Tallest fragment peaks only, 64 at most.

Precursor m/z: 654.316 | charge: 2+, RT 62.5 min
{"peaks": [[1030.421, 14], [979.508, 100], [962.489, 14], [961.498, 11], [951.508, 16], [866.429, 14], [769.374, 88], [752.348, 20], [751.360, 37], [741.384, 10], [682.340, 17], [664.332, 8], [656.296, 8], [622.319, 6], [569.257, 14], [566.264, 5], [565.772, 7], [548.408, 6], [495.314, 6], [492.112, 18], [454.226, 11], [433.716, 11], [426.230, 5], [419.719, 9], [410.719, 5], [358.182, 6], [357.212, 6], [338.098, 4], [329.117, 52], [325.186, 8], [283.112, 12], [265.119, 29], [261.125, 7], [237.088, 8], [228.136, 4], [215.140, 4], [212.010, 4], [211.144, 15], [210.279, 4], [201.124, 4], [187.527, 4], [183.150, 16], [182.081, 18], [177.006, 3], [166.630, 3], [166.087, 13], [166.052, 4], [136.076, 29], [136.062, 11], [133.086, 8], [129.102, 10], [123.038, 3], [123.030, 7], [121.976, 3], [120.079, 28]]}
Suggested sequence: LPLNEDSPLM[Oxidation]Y (good, 95%)
Chemical formula: C58H90N12O20S; Bonds covered: 6 of 10; From protein: Zinc finger protein 644 (ZNF644, Q9H582); Residues: 1208-1218; Organism: Homo sapiens; Precursor neutral mass: 1306.617 Da; Residues whose order the peaks leave open: L1-P2, L3-D6
Labelled peaks: y1 +Y 182.081 | y2 +M[Oxidation] 329.117 | b2 +LP 211.144 | b6 682.340 | b7 +S 769.374 | b8 +P 866.429 | b9 +L 979.508 | y2-CH4SO 265.119 | b6-H2O 664.332 | b7-H2O 751.360 | b7-NH3 752.348 | b9-H2O 961.498 | b9-NH3 962.489 | a2 183.150 | internal-LN 228.136 | internal-LM[Oxidation] 261.125 | internal-PLN 325.186 | internal-PLM[Oxidation] 358.182 | internal-PLNED 569.257 | imm(Y) 136.076

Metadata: The sample under study is from Homo sapiens. Experimental condition: strain: C1R.B*35:01; material: B-lymphoblastoid cells; genotype: transfected with HLA-B*35:01; treatment: uninfected; extract: HLA class I peptides immunopurified with W6/32 antibody; fraction: pool 5. No digest: the peptides were measured without adding a protease. MS instrument: Q Exactive.